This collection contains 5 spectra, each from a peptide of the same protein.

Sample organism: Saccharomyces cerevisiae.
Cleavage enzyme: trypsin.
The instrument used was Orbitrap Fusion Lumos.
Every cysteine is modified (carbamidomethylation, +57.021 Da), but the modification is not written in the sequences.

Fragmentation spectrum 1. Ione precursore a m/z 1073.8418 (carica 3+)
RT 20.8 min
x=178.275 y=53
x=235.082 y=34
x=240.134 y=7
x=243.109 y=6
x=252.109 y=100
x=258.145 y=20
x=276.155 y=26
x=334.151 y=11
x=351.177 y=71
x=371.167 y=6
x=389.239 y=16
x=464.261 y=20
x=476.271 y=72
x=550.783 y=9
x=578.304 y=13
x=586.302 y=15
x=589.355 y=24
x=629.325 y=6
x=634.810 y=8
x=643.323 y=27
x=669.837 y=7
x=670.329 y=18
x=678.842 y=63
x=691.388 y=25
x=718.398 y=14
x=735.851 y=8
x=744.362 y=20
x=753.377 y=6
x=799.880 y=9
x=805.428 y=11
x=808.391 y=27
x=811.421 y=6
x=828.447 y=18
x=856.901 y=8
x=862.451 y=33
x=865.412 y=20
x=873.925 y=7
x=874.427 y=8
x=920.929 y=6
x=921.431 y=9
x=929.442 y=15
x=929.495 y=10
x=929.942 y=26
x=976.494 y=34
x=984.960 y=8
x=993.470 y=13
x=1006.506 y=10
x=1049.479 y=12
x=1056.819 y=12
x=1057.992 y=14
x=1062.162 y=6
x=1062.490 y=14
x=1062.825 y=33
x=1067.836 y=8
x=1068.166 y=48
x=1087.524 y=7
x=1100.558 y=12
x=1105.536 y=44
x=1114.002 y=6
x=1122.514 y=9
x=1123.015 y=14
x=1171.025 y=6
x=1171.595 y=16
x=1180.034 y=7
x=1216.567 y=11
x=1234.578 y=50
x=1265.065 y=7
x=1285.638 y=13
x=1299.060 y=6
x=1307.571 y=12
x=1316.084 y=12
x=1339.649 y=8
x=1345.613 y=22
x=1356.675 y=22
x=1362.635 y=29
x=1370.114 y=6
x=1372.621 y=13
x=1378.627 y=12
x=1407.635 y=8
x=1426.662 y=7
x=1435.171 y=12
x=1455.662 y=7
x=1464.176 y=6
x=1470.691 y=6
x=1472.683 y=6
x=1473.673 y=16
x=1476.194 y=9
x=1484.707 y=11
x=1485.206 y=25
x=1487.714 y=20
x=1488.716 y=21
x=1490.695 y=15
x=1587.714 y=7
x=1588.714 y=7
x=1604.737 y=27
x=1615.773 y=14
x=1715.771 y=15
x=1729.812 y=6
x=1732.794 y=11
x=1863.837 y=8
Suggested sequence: NHVINIHTGNANAMQNQQEENGSEISIEK
Conf.: high
Labelled peaks:
235.082 b2-NH3
243.109 int. QN
252.109 b2
258.145 y2-H2O
276.155 y2
334.151 b3-NH3
351.177 b3
371.167 int. QNQ
389.239 y3
464.261 b4
476.271 y4
550.783 b10(2+)
578.304 b5
586.302 b11(2+)
589.355 y5
634.810 b12-NH3(2+)
643.323 b12(2+)
669.837 b13-H2O(2+)
670.329 b13-NH3(2+)
678.842 b13(2+)
691.388 b6
718.398 y6
735.851 b14-NH3(2+)
744.362 b14(2+)
799.880 b15-NH3(2+)
805.428 y7
808.391 b15(2+)
811.421 b7-NH3
828.447 b7
856.901 b16-NH3(2+)
862.451 y8
865.412 b16(2+)
920.929 b17-NH3(2+)
921.431 b17-NH3(2+)+i
929.442 b17(2+)
929.495 b8
929.942 b17(2+)+i
976.494 y9
984.960 b18-NH3(2+)
993.470 b18(2+)
1049.479 b19-NH3(2+)
1057.992 b19(2+)
1067.836 p-H2O(3+)
1068.166 p-NH3(3+)
1087.524 y10-H2O
1100.558 b10
1105.536 y10
1114.002 b20-NH3(2+)
1122.514 b20(2+)
1123.015 b20(2+)+i
1171.025 b21-NH3(2+)
1171.595 b11
1216.567 y11-H2O
1234.578 y11
1265.065 y23(2+)
1285.638 b12
1307.571 b24-NH3(2+)
1316.084 b24(2+)
1339.649 b13-NH3
1345.613 y12-NH3
1356.675 b13
1362.635 y12
1370.114 y25-NH3(2+)
1372.621 b25(2+)
1378.627 y25(2+)
1407.635 b26-NH3(2+)
1426.662 y26-NH3(2+)
1435.171 y26(2+)
1464.176 b27-NH3(2+)
1470.691 b14-NH3
1472.683 b27(2+)
1473.673 y13-NH3
1476.194 y27-NH3(2+)
1484.707 y27(2+)
1485.206 y27(2+)+i
1487.714 b14
1488.716 b14+i
1490.695 y13
1587.714 y14-NH3
1588.714 y14-NH3+i
1604.737 y14
1615.773 b15
1715.771 y15-NH3
1729.812 b16
1732.794 y15
1863.837 y16

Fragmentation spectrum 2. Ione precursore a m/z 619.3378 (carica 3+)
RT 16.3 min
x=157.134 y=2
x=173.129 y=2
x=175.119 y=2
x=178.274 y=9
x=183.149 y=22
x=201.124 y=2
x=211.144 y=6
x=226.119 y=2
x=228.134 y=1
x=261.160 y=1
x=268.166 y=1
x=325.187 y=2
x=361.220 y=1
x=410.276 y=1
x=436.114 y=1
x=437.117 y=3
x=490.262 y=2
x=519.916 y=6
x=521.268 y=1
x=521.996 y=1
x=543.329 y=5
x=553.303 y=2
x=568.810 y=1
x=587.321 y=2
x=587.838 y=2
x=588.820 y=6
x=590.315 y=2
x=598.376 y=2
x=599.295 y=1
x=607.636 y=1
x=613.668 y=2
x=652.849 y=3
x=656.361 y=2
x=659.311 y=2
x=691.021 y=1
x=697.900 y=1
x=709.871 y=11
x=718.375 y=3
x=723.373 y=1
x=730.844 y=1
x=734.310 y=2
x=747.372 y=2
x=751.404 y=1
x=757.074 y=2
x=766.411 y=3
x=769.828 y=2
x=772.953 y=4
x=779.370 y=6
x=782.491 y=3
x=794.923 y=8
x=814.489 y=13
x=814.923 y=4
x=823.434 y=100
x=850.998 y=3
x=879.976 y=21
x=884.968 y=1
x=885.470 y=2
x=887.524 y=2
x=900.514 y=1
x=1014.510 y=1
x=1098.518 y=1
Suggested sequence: PIGGLNQASGTSLSEIRR
Conf.: high
Labelled peaks:
173.129 int. SL-CO
175.119 y1
183.149 a2
201.124 int. SL
211.144 b2
228.134 int. LN
268.166 b3
325.187 b4
553.303 y10(2+)
588.820 y11(2+)
613.668 p-NH3(3+)
652.849 y12(2+)
709.871 y13(2+)
751.404 b8
766.411 y14(2+)
794.923 y15(2+)
814.923 y16-NH3(2+)
823.434 y16(2+)
879.976 y17(2+)

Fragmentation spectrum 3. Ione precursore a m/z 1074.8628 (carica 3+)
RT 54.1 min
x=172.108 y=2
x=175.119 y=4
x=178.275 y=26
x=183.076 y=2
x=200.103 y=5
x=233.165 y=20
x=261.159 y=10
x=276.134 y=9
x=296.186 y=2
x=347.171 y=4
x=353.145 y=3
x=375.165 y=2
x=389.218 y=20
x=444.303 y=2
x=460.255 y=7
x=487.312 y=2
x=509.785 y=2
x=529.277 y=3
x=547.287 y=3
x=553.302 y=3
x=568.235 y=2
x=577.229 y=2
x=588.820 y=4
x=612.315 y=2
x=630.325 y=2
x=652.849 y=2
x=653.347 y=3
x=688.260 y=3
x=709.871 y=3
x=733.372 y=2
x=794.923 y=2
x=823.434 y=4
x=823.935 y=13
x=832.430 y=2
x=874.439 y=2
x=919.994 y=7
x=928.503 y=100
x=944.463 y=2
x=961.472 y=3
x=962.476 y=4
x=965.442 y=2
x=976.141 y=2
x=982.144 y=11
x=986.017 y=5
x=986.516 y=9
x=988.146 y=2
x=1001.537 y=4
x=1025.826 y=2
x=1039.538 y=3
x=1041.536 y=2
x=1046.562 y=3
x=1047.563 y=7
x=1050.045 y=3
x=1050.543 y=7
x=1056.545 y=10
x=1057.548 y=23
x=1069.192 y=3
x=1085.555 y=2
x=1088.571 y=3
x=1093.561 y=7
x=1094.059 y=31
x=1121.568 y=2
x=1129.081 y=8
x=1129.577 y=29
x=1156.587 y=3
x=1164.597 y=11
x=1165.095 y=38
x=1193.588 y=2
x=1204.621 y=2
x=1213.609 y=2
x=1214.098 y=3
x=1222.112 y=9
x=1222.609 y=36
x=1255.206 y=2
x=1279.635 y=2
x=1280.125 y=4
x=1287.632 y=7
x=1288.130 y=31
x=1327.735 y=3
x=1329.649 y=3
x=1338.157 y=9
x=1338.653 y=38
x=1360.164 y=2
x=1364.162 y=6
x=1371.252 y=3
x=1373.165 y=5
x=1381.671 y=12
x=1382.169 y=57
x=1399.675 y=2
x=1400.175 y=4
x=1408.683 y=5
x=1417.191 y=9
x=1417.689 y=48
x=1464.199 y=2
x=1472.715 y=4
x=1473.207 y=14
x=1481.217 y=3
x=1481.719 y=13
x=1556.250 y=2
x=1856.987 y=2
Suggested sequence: LFQASTMDAASQ(+0.98)DPIGGLNQASGTSLSEIRR
Conf.: fairly high
Not ruled out: LFQASTMDAASQDPIGGLNQASGTSLSEIRR picked at isotope +1 - very low
The 1 Da shift has two readings: isotope or deamidation.
Labelled peaks, assuming the first:
172.108 int. QA-CO
175.119 y1
200.103 int. QA
233.165 a2
261.159 b2
276.134 int. FQ
347.171 int. FQA
389.218 b3
444.303 y3
460.255 b4
509.785 y9(2+)
529.277 b5-H2O
547.287 b5
553.302 y10(2+)
588.820 y11(2+)
630.325 b6-H2O
652.849 y12(2+)
653.347 y12(2+)+i
709.871 y13(2+)
794.923 y15(2+)
823.434 y16(2+)
919.994 y18-NH3(2+)
928.503 y18(2+)
965.442 b9
986.017 y19(2+)
986.516 y19(2+)+i
988.146 y29(3+)
1001.537 y9-NH3
1041.536 y20-H2O(2+)
1050.543 y20(2+)
1069.192 p-NH3(3+)
1088.571 y10-NH3
1094.059 y21(2+)
1129.577 y22(2+)
1156.587 y23-NH3(2+)
1165.095 y23(2+)
1213.609 y24-H2O(2+)
1214.098 y24-NH3(2+)
1222.609 y24(2+)
1288.130 y25(2+)
1329.649 y26-H2O(2+)
1338.653 y26(2+)
1373.165 y27-H2O(2+)
1382.169 y27(2+)
1408.683 y28-H2O(2+)
1417.689 y28(2+)
1472.715 y29-H2O(2+)
1473.207 y29-NH3(2+)
1481.719 y29(2+)

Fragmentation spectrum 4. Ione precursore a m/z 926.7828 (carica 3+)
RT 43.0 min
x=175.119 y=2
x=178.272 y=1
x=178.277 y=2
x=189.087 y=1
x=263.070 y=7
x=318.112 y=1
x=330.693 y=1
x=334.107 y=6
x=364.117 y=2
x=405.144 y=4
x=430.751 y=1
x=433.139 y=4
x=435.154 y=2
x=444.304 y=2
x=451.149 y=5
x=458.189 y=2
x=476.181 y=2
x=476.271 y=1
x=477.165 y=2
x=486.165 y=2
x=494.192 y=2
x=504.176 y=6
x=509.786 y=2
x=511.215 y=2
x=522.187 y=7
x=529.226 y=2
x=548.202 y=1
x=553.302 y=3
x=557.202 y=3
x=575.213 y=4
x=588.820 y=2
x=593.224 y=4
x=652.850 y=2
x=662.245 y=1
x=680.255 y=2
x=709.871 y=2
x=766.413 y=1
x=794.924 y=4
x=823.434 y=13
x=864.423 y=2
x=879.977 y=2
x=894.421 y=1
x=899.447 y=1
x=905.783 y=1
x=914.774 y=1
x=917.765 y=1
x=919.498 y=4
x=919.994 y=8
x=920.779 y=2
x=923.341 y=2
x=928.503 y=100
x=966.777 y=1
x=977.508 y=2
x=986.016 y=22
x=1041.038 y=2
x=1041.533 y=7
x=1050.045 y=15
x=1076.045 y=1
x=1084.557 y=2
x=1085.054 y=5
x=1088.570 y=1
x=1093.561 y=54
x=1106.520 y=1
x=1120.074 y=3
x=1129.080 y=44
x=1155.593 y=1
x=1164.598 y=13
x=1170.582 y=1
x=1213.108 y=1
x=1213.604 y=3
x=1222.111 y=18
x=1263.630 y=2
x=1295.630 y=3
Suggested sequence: STM(+15.99)DAASQDPIGGLNQASGTSLSEIRR
Conf.: high
Labelled peaks:
175.119 y1
189.087 b2
263.070 int. M(+15.99)D
318.112 b3-H2O
330.693 y5(2+)
334.107 int. M(+15.99)DA
364.117 int. TM(+15.99)D
405.144 int. M(+15.99)DAA
430.751 y7(2+)
433.139 b4-H2O
435.154 int. TM(+15.99)DA
444.304 y3
451.149 b4
458.189 b5-CH4SO
494.192 a5
504.176 b5-H2O
509.786 y9(2+)
522.187 b5
529.226 b6-CH4SO
553.302 y10(2+)
575.213 b6-H2O
588.820 y11(2+)
593.224 b6
652.850 y12(2+)
662.245 b7-H2O
680.255 b7
709.871 y13(2+)
766.413 y14(2+)
794.924 y15(2+)
823.434 y16(2+)
879.977 y17(2+)
919.498 y18-H2O(2+)
919.994 y18-NH3(2+)
920.779 p-H2O(3+)
923.341 b9
928.503 y18(2+)
977.508 y19-NH3(2+)
986.016 y19(2+)
1041.038 y20-H2O(2+)
1041.533 y20-NH3(2+)
1050.045 y20(2+)
1084.557 y21-H2O(2+)
1085.054 y21-NH3(2+)
1088.570 y10-NH3
1093.561 y21(2+)
1120.074 y22-H2O(2+)
1129.080 y22(2+)
1155.593 y23-H2O(2+)
1164.598 y23(2+)
1213.108 y24-H2O(2+)
1213.604 y24-NH3(2+)
1222.111 y24(2+)
1263.630 y25-CH4SO(2+)
1295.630 y25(2+)

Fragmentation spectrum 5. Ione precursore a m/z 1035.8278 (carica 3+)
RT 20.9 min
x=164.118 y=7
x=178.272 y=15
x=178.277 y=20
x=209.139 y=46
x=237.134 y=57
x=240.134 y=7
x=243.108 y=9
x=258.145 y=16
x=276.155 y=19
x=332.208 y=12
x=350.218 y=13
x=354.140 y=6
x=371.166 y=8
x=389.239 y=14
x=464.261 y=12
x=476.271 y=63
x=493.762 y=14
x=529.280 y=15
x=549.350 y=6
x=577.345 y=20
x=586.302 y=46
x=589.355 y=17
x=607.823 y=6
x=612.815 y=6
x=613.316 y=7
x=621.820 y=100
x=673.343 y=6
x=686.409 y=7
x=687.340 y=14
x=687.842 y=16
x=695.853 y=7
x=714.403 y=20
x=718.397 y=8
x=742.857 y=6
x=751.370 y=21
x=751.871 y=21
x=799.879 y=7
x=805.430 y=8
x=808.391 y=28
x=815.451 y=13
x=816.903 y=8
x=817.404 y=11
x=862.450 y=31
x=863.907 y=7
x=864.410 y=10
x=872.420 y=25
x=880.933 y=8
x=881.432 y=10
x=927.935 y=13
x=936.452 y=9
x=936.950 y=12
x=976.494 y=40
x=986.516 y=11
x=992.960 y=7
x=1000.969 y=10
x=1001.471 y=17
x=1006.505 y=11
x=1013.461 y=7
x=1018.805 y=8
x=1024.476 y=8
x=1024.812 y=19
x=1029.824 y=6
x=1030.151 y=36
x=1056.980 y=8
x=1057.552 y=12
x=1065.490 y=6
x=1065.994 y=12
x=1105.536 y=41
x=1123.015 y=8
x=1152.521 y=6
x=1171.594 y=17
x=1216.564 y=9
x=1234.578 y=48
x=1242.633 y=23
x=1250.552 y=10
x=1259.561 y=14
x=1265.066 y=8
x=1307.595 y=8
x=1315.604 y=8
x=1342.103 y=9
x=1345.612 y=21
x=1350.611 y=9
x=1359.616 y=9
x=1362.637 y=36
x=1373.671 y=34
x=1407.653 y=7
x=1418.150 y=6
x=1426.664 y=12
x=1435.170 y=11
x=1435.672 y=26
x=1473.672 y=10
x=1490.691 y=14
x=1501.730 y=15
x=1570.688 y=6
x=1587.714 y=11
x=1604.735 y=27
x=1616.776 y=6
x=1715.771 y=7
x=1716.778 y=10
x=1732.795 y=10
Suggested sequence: HVINIHTGNANAMQNQQEENGSEISIEK
Conf.: high
Labelled peaks:
209.139 a2
237.134 b2
243.108 int. QN
258.145 y2-H2O
276.155 y2
332.208 b3-H2O
350.218 b3
371.166 int. QNQ
389.239 y3
464.261 b4
476.271 y4
493.762 b9(2+)
529.280 b10(2+)
549.350 a5
577.345 b5
586.302 b11(2+)
589.355 y5
612.815 b12-H2O(2+)
613.316 b12-H2O(2+)+i
621.820 b12(2+)
686.409 a6
687.340 b13(2+)
687.842 b13(2+)+i
714.403 b6
718.397 y6
742.857 b14-NH3(2+)
751.370 b14(2+)
751.871 b14(2+)+i
799.879 b15-NH3(2+)
805.430 y7
808.391 b15(2+)
815.451 b7
862.450 y8
863.907 b16-NH3(2+)
864.410 b16-NH3(2+)+i
872.420 b16(2+)
927.935 b17-NH3(2+)
936.452 b17(2+)
936.950 b17(2+)+i
976.494 y9
986.516 b9
1000.969 b18(2+)
1001.471 b18(2+)+i
1029.824 p-H2O(3+)
1030.151 p-NH3(3+)
1056.980 b19-NH3(2+)
1057.552 b10
1065.490 b19(2+)
1065.994 b19(2+)+i
1105.536 y10
1171.594 b11
1216.564 y11-H2O
1234.578 y11
1242.633 b12
1250.552 b23-NH3(2+)
1265.066 y23(2+)
1315.604 b24(2+)
1345.612 y12-NH3
1350.611 b25-NH3(2+)
1362.637 y12
1373.671 b13
1426.664 y26-NH3(2+)
1435.170 y26(2+)
1435.672 y26(2+)+i
1473.672 y13-NH3
1490.691 y13
1501.730 b14
1587.714 y14-NH3
1604.735 y14
1715.771 y15-NH3
1716.778 y15-NH3+i
1732.795 y15

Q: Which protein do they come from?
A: Minichromosome maintenance protein 5 (MCM5, P29496).

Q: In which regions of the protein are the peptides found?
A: NHVINIHTGNANAMQNQQEENGSEISIEK (570-598), HVINIHTGNANAMQNQQEENGSEISIEK (571-598), LFQASTMDAASQDPIGGLNQASGTSLSEIRR (683-713), STMDAASQDPIGGLNQASGTSLSEIRR (687-713), PIGGLNQASGTSLSEIRR (696-713).

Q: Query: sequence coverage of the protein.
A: Of the 775 residues in the protein, the peptides cover 60, or 8%.